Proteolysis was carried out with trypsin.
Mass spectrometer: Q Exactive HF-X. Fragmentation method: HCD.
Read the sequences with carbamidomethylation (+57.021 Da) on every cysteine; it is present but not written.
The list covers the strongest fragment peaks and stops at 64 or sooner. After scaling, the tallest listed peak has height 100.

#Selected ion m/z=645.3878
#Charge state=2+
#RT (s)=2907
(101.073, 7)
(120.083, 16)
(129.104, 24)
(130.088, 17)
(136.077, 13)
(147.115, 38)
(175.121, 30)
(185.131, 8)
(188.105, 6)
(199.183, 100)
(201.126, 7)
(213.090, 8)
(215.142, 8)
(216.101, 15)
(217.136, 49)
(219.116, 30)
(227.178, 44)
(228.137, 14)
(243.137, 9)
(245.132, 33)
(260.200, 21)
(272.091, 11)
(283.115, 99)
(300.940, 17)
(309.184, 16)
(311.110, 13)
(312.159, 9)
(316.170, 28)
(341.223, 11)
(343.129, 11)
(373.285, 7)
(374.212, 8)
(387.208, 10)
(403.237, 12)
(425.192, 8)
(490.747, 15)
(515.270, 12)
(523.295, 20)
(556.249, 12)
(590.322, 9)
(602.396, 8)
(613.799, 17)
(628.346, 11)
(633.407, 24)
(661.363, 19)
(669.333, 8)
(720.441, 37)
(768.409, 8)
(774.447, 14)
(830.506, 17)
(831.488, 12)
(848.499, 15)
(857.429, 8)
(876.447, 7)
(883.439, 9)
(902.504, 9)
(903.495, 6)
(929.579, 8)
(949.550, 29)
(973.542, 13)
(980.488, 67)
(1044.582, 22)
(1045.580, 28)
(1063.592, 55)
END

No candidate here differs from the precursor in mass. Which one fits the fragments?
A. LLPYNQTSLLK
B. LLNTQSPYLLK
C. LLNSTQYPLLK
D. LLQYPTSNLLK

Which one? B, LLNTQSPYLLK. b and y ion matches: 5 for A, 10 for B, 8 for C and 5 for D.

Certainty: firm, 99%
Annotated peaks:
147.115  y1 +K
260.200  y2 +L
373.285  y3 +L
633.407  y5 +PY
720.441  y6 +S
848.499  y7 +Q
949.550  y8 +T
1063.592  y9 +N
227.178  b2 +LL
341.223  b3 +N
129.104  y1-H2O
130.088  y1-NH3
1045.580  y9-H2O
523.295  y9-H2O++
199.183  a2
374.212  PYL internal
101.073  imm. Q
136.077  imm. Y